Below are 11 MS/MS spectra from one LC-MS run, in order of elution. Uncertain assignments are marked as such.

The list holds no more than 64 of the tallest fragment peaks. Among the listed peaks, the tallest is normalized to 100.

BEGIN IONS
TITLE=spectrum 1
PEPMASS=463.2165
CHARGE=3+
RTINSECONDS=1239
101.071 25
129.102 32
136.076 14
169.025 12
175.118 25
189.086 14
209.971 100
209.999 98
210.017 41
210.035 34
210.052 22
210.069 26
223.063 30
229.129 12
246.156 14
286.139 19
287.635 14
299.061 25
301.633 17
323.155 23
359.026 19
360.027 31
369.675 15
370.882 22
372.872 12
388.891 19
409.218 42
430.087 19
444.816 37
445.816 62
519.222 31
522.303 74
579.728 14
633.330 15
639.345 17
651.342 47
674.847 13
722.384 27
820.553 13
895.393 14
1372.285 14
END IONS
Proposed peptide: GAKDM(+15.99)M(+15.99)AEIYAR
P(correct): 0.99
Next best: -
Precursor error: +0.4 ppm
Matched intensity: 28%
Bonds covered: 7 of 11
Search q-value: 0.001
From protein: cathepsin X (ctsZ, Q54R55)
Organism: Dictyostelium discoideum
Measured neutral mass: 1386.628 Da
Residues the ladder does not order: G1-M5
Peak identities:
| m/z | ion |
|---|---|
| 101.071 | a2 |
| 136.076 | imm Y |
| 175.118 | y1 |
| 229.129 | y2-NH3 |
| 246.156 | y2 |
| 409.218 | y3 |
| 519.222 | b5 |
| 522.303 | y4 |
| 633.330 | y5-H2O |
| 651.342 | y5 |
| 722.384 | y6 |

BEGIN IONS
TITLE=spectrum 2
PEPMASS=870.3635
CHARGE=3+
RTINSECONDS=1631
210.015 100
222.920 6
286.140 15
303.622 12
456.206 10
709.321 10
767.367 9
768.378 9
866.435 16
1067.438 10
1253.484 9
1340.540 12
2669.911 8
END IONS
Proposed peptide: SDVTQHVVC(+57.02)NESGEDENC(+57.02)SDSIK
P(correct): 0.90
Next best: -
Precursor error: +1.3 ppm
Matched intensity: 29%
Bonds covered: 6 of 22
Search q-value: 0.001
From protein: Fungal lipase-type domain-containing protein (DDB_G0291394, Q54EQ6)
Organism: Dictyostelium discoideum
Measured neutral mass: 2608.069 Da
Residues the ladder does not order: S1-V7, C9-E11, G13-E14, D15-N17, C18-K23
Peak identities:
| m/z | ion |
|---|---|
| 709.321 | y6 |
| 767.367 | b7 |
| 866.435 | b8 |
| 1067.438 | y9 |
| 1253.484 | y11 |
| 1340.540 | y12 |

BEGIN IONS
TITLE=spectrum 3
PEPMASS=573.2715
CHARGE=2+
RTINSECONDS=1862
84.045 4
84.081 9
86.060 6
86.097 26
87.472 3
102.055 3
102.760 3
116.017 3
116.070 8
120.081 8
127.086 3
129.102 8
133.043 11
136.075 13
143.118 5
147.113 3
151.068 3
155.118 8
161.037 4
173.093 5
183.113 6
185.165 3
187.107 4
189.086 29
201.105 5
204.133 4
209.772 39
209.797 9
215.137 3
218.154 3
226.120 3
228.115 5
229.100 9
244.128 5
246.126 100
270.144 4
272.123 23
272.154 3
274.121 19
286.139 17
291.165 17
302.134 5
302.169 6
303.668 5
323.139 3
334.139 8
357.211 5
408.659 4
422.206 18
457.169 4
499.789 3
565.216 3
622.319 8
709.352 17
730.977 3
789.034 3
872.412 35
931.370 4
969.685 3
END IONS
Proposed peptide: C(+57.02)IYSTVMSGK
P(correct): 0.99
Next best: -
Precursor error: +2.4 ppm
Matched intensity: 55%
Bonds covered: 7 of 9
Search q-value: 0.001
From protein: Autophagy-related protein 27 (DDB_G0292610, Q54CZ8)
Organism: Dictyostelium discoideum
Measured neutral mass: 1144.528 Da
Residues the ladder does not order: C1-I2, T5-V6
Peak identities:
| m/z | ion |
|---|---|
| 84.081 | imm K-NH3 |
| 86.097 | imm L/I |
| 129.102 | y1-H2O |
| 133.043 | a1 |
| 136.075 | imm Y |
| 147.113 | y1 |
| 187.107 | y2-NH3 |
| 189.086 | int. ST |
| 204.133 | y2 |
| 246.126 | a2 |
| 274.121 | b2 |
| 291.165 | y3 |
| 422.206 | y4 |
| 622.319 | y6 |
| 709.352 | y7 |
| 872.412 | y8 |

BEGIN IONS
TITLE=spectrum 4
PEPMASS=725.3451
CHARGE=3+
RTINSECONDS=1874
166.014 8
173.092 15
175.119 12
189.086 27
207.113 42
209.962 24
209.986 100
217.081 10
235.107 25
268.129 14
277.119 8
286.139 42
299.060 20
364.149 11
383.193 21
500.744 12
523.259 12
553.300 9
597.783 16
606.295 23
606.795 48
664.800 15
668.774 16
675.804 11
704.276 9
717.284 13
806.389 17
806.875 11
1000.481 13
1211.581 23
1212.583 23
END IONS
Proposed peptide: AYESLGQVDPNGPHSVYNAR
P(correct): 0.90
Next best: -
Precursor error: -2.5 ppm
Matched intensity: 33%
Bonds covered: 6 of 19
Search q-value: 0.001
From protein: Probable GH family 25 lysozyme 2 (DDB_G0274181, Q86KC1)
Organism: Dictyostelium discoideum
Measured neutral mass: 2173.013 Da
Residues the ladder does not order: A1-Y2, S4-D9, P10-N11, G12-V16, Y17-A19
Peak identities:
| m/z | ion |
|---|---|
| 175.119 | y1 |
| 207.113 | a2 |
| 235.107 | b2 |
| 364.149 | b3 |
| 500.744 | y9²⁺ |
| 523.259 | y4 |
| 597.783 | y11-NH3²⁺ |
| 606.295 | y11²⁺ |
| 1000.481 | y9 |
| 1211.581 | y11 |
| 1212.583 | y11 isotope |

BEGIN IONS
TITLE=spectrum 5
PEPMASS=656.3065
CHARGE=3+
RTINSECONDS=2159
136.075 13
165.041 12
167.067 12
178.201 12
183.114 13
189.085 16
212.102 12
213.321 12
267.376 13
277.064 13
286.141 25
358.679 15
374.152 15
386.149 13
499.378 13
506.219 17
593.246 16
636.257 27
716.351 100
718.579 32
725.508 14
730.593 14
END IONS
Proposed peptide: VNC(+57.02)PAPNPC(+57.02)QIPLGC(+57.02)NR
P(correct): 0.60
Next best: -
Measured neutral mass: 1965.898 Da
Peak identities:
| m/z | ion |
|---|---|
| 358.679 | y6²⁺ |
| 374.152 | b3 |
| 386.149 | int. PC(+57.02)Q |
| 506.219 | y4 |
| 716.351 | y6 |

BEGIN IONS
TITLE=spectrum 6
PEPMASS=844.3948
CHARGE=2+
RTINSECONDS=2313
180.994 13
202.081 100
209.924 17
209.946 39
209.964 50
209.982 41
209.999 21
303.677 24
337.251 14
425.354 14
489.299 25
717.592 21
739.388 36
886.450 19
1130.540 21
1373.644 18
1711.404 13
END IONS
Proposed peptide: SNIDENEFSYTLQK
P(correct): 0.90
Next best: -
Precursor error: +0.8 ppm
Matched intensity: 41%
Bonds covered: 5 of 13
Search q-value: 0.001
From protein: Uncharacterized protein (DDB_G0290645, Q54FV4)
Organism: Dictyostelium discoideum
Measured neutral mass: 1686.775 Da
Residues the ladder does not order: S1-N2, D4-E7, S9-Y10, T11-K14
Peak identities:
| m/z | ion |
|---|---|
| 202.081 | b2 |
| 489.299 | y4 |
| 739.388 | y6 |
| 886.450 | y7 |
| 1373.644 | y11 |

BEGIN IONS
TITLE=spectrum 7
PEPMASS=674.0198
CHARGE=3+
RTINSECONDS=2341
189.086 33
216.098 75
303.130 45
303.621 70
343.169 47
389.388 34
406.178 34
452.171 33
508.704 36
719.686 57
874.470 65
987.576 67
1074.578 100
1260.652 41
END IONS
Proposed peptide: TNSLSSGIWSLQTENVKR
P(correct): 0.90
Next best: -
Precursor error: -0.5 ppm
Matched intensity: 53%
Bonds covered: 6 of 17
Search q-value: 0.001
From protein: Peptidase S9 prolyl oligopeptidase catalytic domain-containing protein (DDB_G0280159, Q54VS8)
Organism: Dictyostelium discoideum
Measured neutral mass: 2019.038 Da
Residues the ladder does not order: T1-N2, L4-I8, Q12-R18
Peak identities:
| m/z | ion |
|---|---|
| 216.098 | b2 |
| 303.130 | b3 |
| 874.470 | y7 |
| 987.576 | y8 |
| 1074.578 | y9 |
| 1260.652 | y10 |

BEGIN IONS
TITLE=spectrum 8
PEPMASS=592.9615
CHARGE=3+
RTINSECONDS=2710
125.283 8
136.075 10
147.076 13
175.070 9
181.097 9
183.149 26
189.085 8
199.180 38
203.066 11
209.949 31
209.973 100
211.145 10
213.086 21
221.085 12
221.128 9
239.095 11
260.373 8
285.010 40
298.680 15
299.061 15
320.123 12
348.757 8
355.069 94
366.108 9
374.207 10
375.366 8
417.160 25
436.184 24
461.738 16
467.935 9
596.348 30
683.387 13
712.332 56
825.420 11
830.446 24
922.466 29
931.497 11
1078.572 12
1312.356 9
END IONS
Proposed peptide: LISDVDPDPIYIC(+57.02)EK
P(correct): 0.90
Next best: -
Precursor error: -1.4 ppm
Matched intensity: 27%
Bonds covered: 4 of 14
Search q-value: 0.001
From protein: Countin-1 (ctnA, Q86IV5)
Organism: Dictyostelium discoideum
Measured neutral mass: 1775.863 Da
Residues the ladder does not order: L1-D8, Y11-I12, C13-K15
Peak identities:
| m/z | ion |
|---|---|
| 136.075 | imm Y |
| 199.180 | a2 |
| 374.207 | int. PIY |
| 417.160 | int. SDVD |
| 436.184 | y3 |
| 461.738 | y7²⁺ |
| 712.332 | y5 |
| 825.420 | y6 |
| 922.466 | y7 |

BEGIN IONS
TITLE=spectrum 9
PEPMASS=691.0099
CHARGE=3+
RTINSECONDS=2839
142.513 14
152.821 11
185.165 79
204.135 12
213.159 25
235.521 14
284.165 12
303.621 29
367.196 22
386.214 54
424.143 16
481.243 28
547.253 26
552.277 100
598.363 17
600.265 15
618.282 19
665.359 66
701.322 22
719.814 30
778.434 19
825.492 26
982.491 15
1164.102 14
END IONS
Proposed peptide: VIPSSFQATC(+57.02)DSLIANYGK
P(correct): 0.90
Next best: -
Precursor error: -0.6 ppm
Matched intensity: 55%
Bonds covered: 7 of 18
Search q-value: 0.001
From protein: Saposin B domain-containing protein (DDB_G0286651, Q54LG3)
Organism: Dictyostelium discoideum
Measured neutral mass: 2070.008 Da
Residues the ladder does not order: V1-I2, P3-S12, G18-K19
Peak identities:
| m/z | ion |
|---|---|
| 185.165 | a2 |
| 204.135 | y2 |
| 213.159 | b2 |
| 367.196 | y3 |
| 481.243 | y4 |
| 547.253 | int. PSSFQ |
| 552.277 | y5 |
| 665.359 | y6 |
| 778.434 | y7 |

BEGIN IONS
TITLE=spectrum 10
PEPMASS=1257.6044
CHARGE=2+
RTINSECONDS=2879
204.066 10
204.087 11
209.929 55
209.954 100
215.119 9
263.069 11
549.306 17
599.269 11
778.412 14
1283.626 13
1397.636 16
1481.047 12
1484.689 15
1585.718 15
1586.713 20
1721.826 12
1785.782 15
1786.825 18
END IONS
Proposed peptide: TTGLENLSLTSNFDQDTQM(+15.99)ALAK
P(correct): 0.60
Next best: -
Measured neutral mass: 2513.194 Da
Peak identities:
| m/z | ion |
|---|---|
| 549.306 | y5 |
| 599.269 | b6-NH3 |
| 778.412 | y7 |
| 1397.636 | y12 |
| 1585.718 | y14 |
| 1586.713 | y14 isotope |
| 1721.826 | y16-CH4SO |

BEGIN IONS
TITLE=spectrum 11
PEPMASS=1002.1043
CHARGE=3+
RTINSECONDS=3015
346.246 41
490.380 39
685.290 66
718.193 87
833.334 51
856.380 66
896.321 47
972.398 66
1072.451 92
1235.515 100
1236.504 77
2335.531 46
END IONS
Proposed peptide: AVQC(+57.02)PEPGQDC(+57.02)SVIDIYSENYMLC(+57.02)R
P(correct): 0.60
Next best: -
Measured neutral mass: 3003.291 Da
Peak identities:
| m/z | ion |
|---|---|
| 685.290 | b6 |
| 856.380 | y6 |
| 1072.451 | y8 |
| 1235.515 | y9 |

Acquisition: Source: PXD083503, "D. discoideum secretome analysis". Sample origin: Dictyostelium discoideum. Sample conditions: material: culture supernatant (secretome); treatment: starvation; time: 6 h; medium: phosphate buffer-sorbitol with 100 µM CaCl2. Peptides were generated by digestion with trypsin. Run on Q Exactive.